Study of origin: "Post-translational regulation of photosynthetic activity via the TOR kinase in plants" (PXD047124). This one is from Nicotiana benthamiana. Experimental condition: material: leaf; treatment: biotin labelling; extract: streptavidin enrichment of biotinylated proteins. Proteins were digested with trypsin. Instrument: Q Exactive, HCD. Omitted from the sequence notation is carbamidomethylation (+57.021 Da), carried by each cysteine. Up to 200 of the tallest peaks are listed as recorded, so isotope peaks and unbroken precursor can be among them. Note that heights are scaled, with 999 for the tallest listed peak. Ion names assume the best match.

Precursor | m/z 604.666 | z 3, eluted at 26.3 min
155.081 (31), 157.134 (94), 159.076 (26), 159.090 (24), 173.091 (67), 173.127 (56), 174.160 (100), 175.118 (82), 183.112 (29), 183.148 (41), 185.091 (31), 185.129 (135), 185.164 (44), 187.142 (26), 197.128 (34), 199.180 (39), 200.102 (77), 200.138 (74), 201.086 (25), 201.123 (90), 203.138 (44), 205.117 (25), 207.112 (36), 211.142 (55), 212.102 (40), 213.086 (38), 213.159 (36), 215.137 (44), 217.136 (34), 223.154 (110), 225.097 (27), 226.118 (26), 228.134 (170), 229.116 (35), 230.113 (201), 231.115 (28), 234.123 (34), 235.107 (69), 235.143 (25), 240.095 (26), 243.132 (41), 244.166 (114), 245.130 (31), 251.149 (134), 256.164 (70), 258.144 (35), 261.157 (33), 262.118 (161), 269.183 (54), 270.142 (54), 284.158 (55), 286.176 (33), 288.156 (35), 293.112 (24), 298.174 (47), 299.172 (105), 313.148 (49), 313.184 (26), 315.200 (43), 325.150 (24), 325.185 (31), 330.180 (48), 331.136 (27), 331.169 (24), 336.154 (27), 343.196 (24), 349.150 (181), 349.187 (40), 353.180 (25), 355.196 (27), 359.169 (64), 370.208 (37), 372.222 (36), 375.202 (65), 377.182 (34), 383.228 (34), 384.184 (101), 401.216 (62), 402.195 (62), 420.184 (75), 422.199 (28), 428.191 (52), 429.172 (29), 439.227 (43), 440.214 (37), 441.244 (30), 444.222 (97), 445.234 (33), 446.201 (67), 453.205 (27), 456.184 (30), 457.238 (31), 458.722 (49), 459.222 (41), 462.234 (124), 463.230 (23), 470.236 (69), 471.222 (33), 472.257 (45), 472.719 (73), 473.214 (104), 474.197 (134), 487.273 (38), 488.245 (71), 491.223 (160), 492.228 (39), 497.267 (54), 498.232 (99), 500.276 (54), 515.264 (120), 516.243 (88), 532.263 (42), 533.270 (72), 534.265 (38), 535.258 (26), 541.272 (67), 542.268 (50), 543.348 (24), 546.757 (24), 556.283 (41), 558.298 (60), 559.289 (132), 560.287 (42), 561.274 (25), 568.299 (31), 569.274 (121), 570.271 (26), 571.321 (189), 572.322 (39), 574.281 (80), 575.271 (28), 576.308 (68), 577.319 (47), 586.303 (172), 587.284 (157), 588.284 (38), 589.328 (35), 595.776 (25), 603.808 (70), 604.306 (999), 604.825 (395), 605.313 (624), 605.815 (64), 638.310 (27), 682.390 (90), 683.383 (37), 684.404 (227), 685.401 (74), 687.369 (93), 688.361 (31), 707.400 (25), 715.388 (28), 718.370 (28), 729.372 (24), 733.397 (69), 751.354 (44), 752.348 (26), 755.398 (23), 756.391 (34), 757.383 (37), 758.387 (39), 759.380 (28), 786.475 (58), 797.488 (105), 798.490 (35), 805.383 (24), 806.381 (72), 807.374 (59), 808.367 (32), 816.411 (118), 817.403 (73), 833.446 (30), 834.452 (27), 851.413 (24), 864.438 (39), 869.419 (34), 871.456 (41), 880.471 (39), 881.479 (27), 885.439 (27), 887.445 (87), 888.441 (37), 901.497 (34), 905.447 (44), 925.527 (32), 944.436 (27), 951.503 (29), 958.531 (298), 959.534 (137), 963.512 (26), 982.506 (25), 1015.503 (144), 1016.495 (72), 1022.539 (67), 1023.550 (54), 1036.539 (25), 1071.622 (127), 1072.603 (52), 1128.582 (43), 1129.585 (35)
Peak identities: y2 at 244.166, y3 at 372.222, y4 at 500.276, y5 at 571.321, y6 at 684.404, y7 at 797.488, y8 at 925.527, b2 at 200.138, b5 at 445.234, b6 at 574.281, b7 at 687.369, b8 at 816.411, b9 at 887.445, b9 2+ at 444.222, b10 at 1015.503, b11 at 1128.582, b16 2+ at 833.446, y3-NH3 at 355.196, b2-NH3 at 183.112, b3-NH3 at 270.142, b6-H2O at 556.283, b9-H2O at 869.419, y5 iso1 at 572.322, y6 iso1 at 685.401, y7 iso1 at 798.490, b9 iso1 at 888.441, b11 iso1 at 1129.585
Likeliest peptide: KASASEIEAQLIAQQPK
Match confidence: very strong
Close rivals: none
Chemical formula: C78H134N22O27
Monoisotopic mass: 1810.9789 Da
Matched intensity: 15%
Cleavages seen: 13 of 16
Neutral mass: 1810.976 Da
Stretches of unproven order: K1-A2, S3-S5